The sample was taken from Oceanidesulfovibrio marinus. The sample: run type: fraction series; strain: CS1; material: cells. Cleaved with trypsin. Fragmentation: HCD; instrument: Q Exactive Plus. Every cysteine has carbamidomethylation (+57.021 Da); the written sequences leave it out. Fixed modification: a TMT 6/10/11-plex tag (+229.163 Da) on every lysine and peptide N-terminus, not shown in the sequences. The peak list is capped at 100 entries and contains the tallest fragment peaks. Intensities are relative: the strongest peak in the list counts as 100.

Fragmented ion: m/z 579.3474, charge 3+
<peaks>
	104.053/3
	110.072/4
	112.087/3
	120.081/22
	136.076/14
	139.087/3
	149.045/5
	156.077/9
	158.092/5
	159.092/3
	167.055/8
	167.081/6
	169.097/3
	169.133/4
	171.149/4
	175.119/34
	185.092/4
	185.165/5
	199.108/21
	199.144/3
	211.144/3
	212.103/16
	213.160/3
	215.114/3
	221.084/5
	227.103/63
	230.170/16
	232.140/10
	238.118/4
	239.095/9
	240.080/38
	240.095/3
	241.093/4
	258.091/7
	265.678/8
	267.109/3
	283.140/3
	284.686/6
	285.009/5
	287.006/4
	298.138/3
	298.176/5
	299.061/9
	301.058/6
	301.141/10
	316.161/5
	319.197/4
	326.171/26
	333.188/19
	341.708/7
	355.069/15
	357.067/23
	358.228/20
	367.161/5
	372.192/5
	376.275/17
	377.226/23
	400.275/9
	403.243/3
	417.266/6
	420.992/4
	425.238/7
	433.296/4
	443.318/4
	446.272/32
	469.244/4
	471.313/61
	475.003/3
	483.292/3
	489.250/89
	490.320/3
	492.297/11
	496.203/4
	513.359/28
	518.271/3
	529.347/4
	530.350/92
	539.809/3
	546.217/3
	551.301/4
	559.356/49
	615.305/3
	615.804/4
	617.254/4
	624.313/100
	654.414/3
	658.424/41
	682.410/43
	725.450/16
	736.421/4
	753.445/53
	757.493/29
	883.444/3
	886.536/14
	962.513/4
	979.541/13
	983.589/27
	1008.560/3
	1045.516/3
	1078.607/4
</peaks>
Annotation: 175.119 y1 +R; 232.140 y2 +G; 333.188 y3 +T; 446.272 y4 +L; 559.356 y5 +I; 658.424 y6 +V; 757.493 y7 +V; 886.536 y8 +E; 983.589 y9 +P; 492.297 y9^2; 358.228 b1 +Q; 471.313 b2 +L; 682.410 b4 +PN; 753.445 b5 +A; 979.541 b7 +PE; 1078.607 b8 +V; 158.092 y1-NH3; 215.114 y2-NH3; 316.161 y3-NH3; 483.292 y9-H2O^2; 736.421 b5-NH3; 962.513 b7-NH3; 443.318 a2; 654.414 a4; 725.450 a5; 283.140 int. PNA; 298.138 int. APE; 326.171 int. PEV; 425.238 int. PEVV; 112.087 immonium R-NH3; 230.170 tag ion
Best hit: QLPNAPEVVILTGR, firm, 99%
Modifications: only the fixed ones; Molecular formula: C75[13C]4H135N20[15N]O22; Error: +0.5 ppm; Explained intensity: 41%; Protein's organism: Oceanidesulfovibrio marinus; Observed mass: 1735.020 Da; Order not shown by the fragments: P3-N4